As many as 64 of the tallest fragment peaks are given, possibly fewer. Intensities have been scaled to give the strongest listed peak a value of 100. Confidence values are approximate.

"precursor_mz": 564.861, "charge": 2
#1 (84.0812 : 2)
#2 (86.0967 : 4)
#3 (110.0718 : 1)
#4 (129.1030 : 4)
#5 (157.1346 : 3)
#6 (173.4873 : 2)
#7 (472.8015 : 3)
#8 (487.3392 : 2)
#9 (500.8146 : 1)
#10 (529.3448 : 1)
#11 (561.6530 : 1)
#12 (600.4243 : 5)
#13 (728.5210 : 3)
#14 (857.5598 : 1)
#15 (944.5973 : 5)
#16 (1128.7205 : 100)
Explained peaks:
487.3392  y4
600.4243  y5 +L
728.5210  y6 +K
857.5598  y7 +E
944.5973  y8 +S
472.8015  y8(2+)
529.3448  y9(2+) +L
129.1030  y1-18
157.1346  a2
1128.7205  p
84.0812  immonium K-17
86.0967  immonium L/I
Matches:
  ALSEKLARLK (99%)
Elemental formula: C50H93N15O14; Monoisotopic mass: 1127.7026 Da; Share of listed intensity explained: 96%; Backbone bonds with an ion: 6 of 9; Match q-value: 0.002; Source protein: HAUS augmin-like complex subunit 1 (HAUS1, Q96CS2); Order not shown by the fragments: A7-K10

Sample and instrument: Organism(s): Homo sapiens. Sample conditions: run type: fraction series; strain: SK-N-MC expressing HLA-A*02:01; material: cells; health: Ewing sarcoma; treatment: untreated; extract: HLA class I peptides (bb7.2 immunoprecipitation); fraction: 6. No protease was used to prepare these peptides. The spectra were recorded on Orbitrap Fusion.